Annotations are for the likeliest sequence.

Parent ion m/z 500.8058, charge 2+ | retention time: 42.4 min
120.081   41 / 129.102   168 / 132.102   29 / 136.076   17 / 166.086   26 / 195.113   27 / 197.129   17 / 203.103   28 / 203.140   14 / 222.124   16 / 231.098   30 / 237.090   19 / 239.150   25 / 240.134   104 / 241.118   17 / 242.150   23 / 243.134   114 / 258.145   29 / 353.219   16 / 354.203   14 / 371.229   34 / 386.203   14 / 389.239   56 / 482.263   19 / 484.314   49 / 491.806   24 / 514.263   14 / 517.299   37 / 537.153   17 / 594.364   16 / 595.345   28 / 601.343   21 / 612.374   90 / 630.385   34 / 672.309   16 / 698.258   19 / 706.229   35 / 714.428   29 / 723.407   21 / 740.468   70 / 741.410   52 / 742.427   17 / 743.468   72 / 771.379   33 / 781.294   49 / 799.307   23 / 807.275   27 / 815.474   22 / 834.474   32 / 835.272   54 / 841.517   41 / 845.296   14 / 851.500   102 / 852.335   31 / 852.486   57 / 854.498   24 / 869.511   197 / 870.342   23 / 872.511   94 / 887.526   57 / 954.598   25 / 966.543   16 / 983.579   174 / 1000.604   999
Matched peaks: 132.10 y1 +L, 389.24 y3 +KE, 517.30 y4 +Q, 630.39 y5 +L, 743.47 y6 +I, 872.51 y7 +E, 258.15 b2 +KE, 371.23 b3 +I, 484.31 b4 +L, 612.37 b5 +Q, 740.47 b6 +K, 869.51 b7 +E, 243.13 y2-H2O, 854.50 y7-H2O, 240.13 b2-H2O, 241.12 b2-NH3, 353.22 b3-H2O, 354.20 b3-NH3, 594.36 b5-H2O, 595.35 b5-NH3, 851.50 b7-H2O, 852.49 b7-NH3, 841.52 a7, 491.81 precursor-H2O 2+, 1000.60 precursor, 386.20 internal QKE
Best hit: KEILQKEL (prob. 0.55) / KELIQKEL (prob. 0.35) / KELLQKEL (prob. 0.05)
Observed mass: 999.597 Da

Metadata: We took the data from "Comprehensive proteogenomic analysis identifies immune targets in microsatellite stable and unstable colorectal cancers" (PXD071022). Organism of origin: Homo sapiens. Conditions of this sample: material: primary tumor tissue (large intestine); clinical group: colorectal adenocarcinoma; extract: HLA class I peptides (W6/32 immunoprecipitation). The peptides were not produced by a protease digestion step. Instrument for these spectra: Orbitrap Ascend.